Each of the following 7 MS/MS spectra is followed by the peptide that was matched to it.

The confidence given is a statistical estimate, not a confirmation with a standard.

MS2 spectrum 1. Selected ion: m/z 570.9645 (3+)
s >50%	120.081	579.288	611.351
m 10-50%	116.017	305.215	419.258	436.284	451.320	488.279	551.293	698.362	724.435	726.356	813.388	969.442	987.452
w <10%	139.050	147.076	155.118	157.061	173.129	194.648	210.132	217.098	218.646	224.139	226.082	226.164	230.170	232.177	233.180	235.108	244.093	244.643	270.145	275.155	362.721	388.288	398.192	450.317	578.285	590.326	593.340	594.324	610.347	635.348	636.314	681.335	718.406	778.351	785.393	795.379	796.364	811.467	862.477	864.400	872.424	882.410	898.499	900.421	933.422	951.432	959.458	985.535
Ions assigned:
120.081 immonium F
217.098 internal FS-H2O
226.164 y1(2+)
235.108 internal FS
305.215 intact tag
362.721 y3(2+)
419.258 b1
451.320 y1
551.293 a2
579.288 b2
593.340 y2-H2O
594.324 y2-NH3
611.351 y2
698.362 a3
724.435 y3
726.356 b3
785.393 a4
795.379 b4-H2O
796.364 b4-NH3
811.467 y4
813.388 b4
872.424 a5
882.410 b5-H2O
898.499 y5
900.421 b5
959.458 a6
969.442 b6-H2O
985.535 y6
987.452 b6
Peptide: [+304.2071]-NC[+57.0215]FSSSIC[+57.0215]K[+304.2071]
Assignment confidence: 0.99
Modifications: a TMTpro tag on the N-terminus, carbamidomethylation on C2, carbamidomethylation on C8 and a TMTpro tag on K9
Chemical formula: C60[13C]14H121N15[15N]4O22S2
Bonds covered: 8 of 8
Organism: Python bivittatus
Precursor neutral mass: 1709.872 Da

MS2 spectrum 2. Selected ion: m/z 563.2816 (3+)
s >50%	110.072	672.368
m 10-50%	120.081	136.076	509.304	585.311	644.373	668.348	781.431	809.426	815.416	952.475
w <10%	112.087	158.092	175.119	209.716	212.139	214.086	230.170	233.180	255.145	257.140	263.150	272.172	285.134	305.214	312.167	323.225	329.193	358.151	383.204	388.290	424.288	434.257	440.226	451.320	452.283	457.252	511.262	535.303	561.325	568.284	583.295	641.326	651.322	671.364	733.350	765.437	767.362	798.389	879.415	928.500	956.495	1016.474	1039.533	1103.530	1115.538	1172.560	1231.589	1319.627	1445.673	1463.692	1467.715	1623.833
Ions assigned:
110.072 immonium H
112.087 immonium R-NH3
120.081 immonium F
136.076 immonium Y
158.092 y1-NH3
175.119 y1
255.145 y2-NH3
257.140 internal HF-CO
272.172 y2
285.134 internal HF
305.214 intact tag
312.167 y3-NH3
329.193 y3
358.151 internal GYH
424.288 a1
440.226 y4-NH3
452.283 b1
457.252 y4
509.304 b2
568.284 y5-NH3
585.311 y5
644.373 a3
668.348 y6-CH4SO
672.368 b3
781.431 a4
809.426 b4
815.416 y7-CH4SO
879.415 y7
928.500 a5
952.475 y8-CH4SO
956.495 b5
1016.474 y8
1039.533 b6-CH4SO
1103.530 b6
1115.538 y9-CH4SO
1172.560 y10-CH4SO
1231.589 b7
Peptide: [+304.2071]-FGYHFM[+15.9949]QQGPR
Assignment confidence: 0.99
Modifications: a TMTpro tag on the N-terminus and oxidation on M6
Chemical formula: C71[13C]7H111N19[15N]2O19S
Bonds covered: 10 of 10
Organism: Python bivittatus
Precursor neutral mass: 1686.823 Da

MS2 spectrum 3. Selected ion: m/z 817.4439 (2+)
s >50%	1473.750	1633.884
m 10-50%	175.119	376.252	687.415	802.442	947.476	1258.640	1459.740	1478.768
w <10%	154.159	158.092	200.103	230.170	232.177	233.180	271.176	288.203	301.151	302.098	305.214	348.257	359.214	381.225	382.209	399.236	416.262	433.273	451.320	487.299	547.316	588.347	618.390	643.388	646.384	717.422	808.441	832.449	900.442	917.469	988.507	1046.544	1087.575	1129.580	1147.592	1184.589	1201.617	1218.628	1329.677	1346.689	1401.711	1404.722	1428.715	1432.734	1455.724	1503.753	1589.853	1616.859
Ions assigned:
158.092 y1-NH3
175.119 y1
200.103 internal AQ
271.176 y2-NH3
288.203 y2
301.151 internal TAQ
302.098 internal ADD
305.214 intact tag
348.257 a1
376.252 b1
399.236 y3-NH3
416.262 y3
433.273 b2
487.299 y4
547.316 b3
588.347 y5
618.390 a4
646.384 b4
687.415 y6
717.422 b5
802.442 y7
808.441 parent-H2O(2+)
832.449 b6
900.442 y8-NH3
917.469 y8
947.476 b7
988.507 y9
1046.544 b8
1087.575 y10
1129.580 b9-H2O
1147.592 b9
1184.589 y11-NH3
1201.617 y11
1218.628 b10
1258.640 y12
1346.689 b11
1633.884 parent
Peptide: [+304.2071]-AGNVADDVTAQIR
Assignment confidence: 0.99
Modifications: a TMTpro tag on the N-terminus
Chemical formula: C62[13C]7H117N19[15N]2O24
Bonds covered: 12 of 12
Organism: Python bivittatus
Precursor neutral mass: 1632.873 Da

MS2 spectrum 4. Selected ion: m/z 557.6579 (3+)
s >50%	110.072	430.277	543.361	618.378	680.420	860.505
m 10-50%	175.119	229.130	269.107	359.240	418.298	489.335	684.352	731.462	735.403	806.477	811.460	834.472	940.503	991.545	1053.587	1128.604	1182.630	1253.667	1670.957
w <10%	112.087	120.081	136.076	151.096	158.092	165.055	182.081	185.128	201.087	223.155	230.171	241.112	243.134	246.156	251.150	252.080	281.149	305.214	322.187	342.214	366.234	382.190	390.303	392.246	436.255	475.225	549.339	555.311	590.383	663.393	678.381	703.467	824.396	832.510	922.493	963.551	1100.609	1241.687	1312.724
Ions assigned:
110.072 immonium H
112.087 immonium R-NH3
158.092 y1-NH3
175.119 y1
185.128 internal LA
201.087 internal AE
223.155 internal HL-CO
229.130 y2-NH3
241.112 internal MH-CO
243.134 internal EL
246.156 y2
251.150 internal HL
269.107 internal MH
305.214 intact tag
322.187 internal HLA
342.214 y3-NH3
359.240 y3
382.190 internal MHL
390.303 a1
418.298 b1
430.277 y4
489.335 b2
543.361 y5
590.383 a3
618.378 b3
663.393 y6-NH3
680.420 y6
703.467 a4
731.462 b4
811.460 y7
832.510 a5
860.505 b5
922.493 y8-H2O
940.503 y8
963.551 a6
991.545 b6
1053.587 y9
1100.609 a7
1128.604 b7
1182.630 y10
1241.687 b8
1253.667 y11
1312.724 b9
1670.957 parent
Peptide: [+304.2071]-IAELEMHLALAR
Assignment confidence: 0.99
Modifications: a TMTpro tag on the N-terminus
Chemical formula: C68[13C]7H128N18[15N]2O20S
Bonds covered: 11 of 11
Organism: Python bivittatus
Precursor neutral mass: 1669.952 Da

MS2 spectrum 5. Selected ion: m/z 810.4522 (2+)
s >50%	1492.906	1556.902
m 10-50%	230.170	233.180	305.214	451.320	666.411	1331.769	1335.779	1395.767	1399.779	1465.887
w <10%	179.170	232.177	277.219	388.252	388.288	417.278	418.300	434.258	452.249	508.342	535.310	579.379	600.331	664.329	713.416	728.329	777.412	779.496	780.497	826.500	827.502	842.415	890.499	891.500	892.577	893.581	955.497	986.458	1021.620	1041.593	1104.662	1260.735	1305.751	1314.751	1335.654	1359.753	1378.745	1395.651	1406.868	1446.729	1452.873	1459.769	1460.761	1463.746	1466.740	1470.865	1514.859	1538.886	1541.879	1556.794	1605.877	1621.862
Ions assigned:
305.214 intact tag
451.320 y1
452.249 b1
579.379 y2
664.329 b3-CH4SO
666.411 y3
728.329 b3
777.412 b4-CH4SO
779.496 y4
890.499 b5-CH4SO
892.577 y5
1021.620 y6
1104.662 y7-CH4SO
Peptide: [+304.2071]-M[+15.9949]M[+15.9949]ELISQK[+304.2071]
Assignment confidence: 0.90
Modifications: a TMTpro tag on the N-terminus, oxidation on M1, oxidation on M2 and a TMTpro tag on K8
Chemical formula: C57[13C]14H124N12[15N]4O21S2
Bonds covered: 7 of 7
Organism: Python bivittatus
Precursor neutral mass: 1618.890 Da

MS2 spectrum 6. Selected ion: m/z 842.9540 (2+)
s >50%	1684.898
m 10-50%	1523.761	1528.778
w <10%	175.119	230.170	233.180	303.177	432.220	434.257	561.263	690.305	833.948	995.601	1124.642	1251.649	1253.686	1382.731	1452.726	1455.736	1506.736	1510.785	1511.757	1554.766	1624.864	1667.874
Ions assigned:
175.119 y1
303.177 y2
432.220 y3
434.257 b1
561.263 y4
690.305 y5
833.948 parent-H2O(2+)
995.601 b3
1124.642 b4
1251.649 y7
1253.686 b5
1382.731 b6
1510.785 b7
1684.898 parent
Peptide: [+304.2071]-EK[+304.2071]EEEEQR
Assignment confidence: 0.90
Modifications: a TMTpro tag on the N-terminus and a TMTpro tag on K2
Chemical formula: C58[13C]14H119N15[15N]4O26
Bonds covered: 6 of 7
Organism: Python bivittatus
Precursor neutral mass: 1683.893 Da

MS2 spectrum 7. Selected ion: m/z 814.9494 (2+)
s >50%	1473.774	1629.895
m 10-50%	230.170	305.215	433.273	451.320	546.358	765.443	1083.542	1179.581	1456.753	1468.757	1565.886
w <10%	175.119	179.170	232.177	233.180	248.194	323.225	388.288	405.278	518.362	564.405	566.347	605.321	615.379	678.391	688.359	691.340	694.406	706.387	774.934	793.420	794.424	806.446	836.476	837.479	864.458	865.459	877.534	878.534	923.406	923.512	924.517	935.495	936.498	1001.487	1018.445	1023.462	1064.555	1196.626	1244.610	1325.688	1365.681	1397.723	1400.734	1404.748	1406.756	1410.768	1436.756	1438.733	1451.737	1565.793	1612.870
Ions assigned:
305.215 intact tag
405.278 a1
433.273 b1
451.320 y1
518.362 a2
546.358 b2
566.347 y2
678.391 a3
694.406 y3
706.387 b3
765.443 y4
793.420 b4
836.476 y5
837.479 y5+i
864.458 b5
923.512 y6
935.495 b6
1083.542 y7
1196.626 y8
Peptide: [+304.2071]-QIC[+57.0215]SAAQDK[+304.2071]
Assignment confidence: 0.99
Modifications: a TMTpro tag on the N-terminus, carbamidomethylation on C3 and a TMTpro tag on K9
Chemical formula: C56[13C]14H119N15[15N]4O22S
Bonds covered: 8 of 8
Organism: Python bivittatus
Precursor neutral mass: 1627.884 Da

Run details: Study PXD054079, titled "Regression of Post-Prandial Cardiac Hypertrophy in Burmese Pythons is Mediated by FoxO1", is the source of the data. Biological source: Python bivittatus. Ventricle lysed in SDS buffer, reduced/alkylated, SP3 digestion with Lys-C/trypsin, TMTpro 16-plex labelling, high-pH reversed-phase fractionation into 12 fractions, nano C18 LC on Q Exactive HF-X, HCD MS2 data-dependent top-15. Enzymatic digestion was performed using trypsin. Instrument used: Q Exactive HF-X. These are deconvoluted peaks, so an ion of higher charge, the precursor included, can appear at its 1+ m/z.